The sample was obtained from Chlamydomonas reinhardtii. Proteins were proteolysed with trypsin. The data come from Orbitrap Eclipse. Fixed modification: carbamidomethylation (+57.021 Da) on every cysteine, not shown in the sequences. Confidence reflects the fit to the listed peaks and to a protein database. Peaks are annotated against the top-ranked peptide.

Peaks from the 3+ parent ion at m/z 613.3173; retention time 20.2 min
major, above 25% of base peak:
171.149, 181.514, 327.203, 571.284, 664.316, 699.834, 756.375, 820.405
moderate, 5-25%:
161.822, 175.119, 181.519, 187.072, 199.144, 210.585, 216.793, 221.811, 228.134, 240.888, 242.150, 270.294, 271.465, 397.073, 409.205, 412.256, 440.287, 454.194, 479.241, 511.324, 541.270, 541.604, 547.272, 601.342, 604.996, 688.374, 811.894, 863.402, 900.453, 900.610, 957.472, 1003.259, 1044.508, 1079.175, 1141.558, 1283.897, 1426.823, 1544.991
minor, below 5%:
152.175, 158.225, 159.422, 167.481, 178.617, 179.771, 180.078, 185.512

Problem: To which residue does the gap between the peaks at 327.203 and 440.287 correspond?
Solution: Observed 113.084, residue mass 113.084, matched to leucine or isoleucine (L/I).

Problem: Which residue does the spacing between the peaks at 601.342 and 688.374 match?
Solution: It works out to 87.032, which fits serine (S) (residue mass 87.032).

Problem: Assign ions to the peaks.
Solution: y1 (175.12) | y6 (601.34) | y7 (688.37) | y9 (900.45) | y10 (957.47) | y10^2 (479.24) | y11 (1044.51) | y12 (1141.56) | y12^2 (571.28) | y14^2 (664.32) | y15^2 (699.83) | y16^2 (756.38) | y17^2 (820.41) | y17^3 (547.27) | b2 (199.14) | b3 (327.20) | b4 (440.29) | b5 (511.32) | y17-NH3^2 (811.89) | a2 (171.15) | internal GE (187.07) | internal VQ (228.13) | internal QL (242.15) | internal VQLA (412.26) | internal PSGPD (454.19)

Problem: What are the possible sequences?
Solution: VVQLAGEPSGPDSGPGSKR
Estimated probability: 0.99